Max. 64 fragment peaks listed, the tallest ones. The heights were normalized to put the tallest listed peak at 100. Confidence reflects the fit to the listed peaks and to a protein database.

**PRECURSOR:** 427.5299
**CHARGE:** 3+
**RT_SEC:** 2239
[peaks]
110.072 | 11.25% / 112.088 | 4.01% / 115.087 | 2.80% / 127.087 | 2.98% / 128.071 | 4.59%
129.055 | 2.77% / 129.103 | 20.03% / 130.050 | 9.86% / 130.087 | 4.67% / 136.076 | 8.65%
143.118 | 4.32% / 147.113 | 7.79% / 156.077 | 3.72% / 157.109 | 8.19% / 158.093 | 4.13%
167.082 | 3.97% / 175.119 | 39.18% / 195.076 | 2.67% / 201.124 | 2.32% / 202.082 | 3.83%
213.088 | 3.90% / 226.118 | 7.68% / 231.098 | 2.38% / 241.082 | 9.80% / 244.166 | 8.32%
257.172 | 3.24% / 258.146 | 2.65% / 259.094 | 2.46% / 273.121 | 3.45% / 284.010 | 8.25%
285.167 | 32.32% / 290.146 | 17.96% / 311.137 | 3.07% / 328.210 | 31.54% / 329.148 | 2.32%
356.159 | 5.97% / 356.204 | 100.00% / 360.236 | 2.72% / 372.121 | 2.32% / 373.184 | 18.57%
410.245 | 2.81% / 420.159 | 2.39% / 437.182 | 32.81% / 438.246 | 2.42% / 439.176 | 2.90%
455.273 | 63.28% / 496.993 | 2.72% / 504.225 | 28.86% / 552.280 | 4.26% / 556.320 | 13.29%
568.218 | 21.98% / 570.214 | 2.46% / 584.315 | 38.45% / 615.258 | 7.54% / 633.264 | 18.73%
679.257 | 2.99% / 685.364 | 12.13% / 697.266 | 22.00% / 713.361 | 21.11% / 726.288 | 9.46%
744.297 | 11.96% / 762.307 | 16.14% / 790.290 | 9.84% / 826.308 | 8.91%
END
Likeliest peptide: RQAVEEMM[Oxidation]DR
Posterior probability: 0.98
Modifications: oxidation on M8
Chemical formula: C49H85N17O19S2
Calculated mass: 1279.5649 Da
Precursor mass error: +2.3 ppm
Explained intensity: 75%
Source protein: Shootin-1 (SHTN1, A0MZ66)
Location: 407-416
Measured neutral mass: 1279.568 Da
Identified fragments:
356.204 b3
455.273 b4
175.119 y1
584.315 b5
437.182 y3
285.167 b2
328.210 a3
504.225 y4-CH4SO
697.266 y5
568.218 y4
713.361 b6
633.264 y5-CH4SO
373.184 y3-CH4SO
290.146 y2
762.307 y6-CH4SO
556.320 a5
685.364 a6
241.082 internal-EE-H2O
826.308 y6
157.109 y1-H2O
158.093 y1-NH3
112.088 immonium R-NH3
273.121 y2-NH3
257.172 a2
679.257 y5-H2O
259.094 internal-EE
438.246 b4-NH3
420.159 y3-NH3
231.098 internal-EE-CO

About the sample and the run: The biological source of the sample is Homo sapiens. Conditions of this sample: strain: HEK293T; material: cells; method: Q Exactive, data-dependent MS/MS. Proteolytic enzyme: trypsin. The data were collected using HCD fragmentation.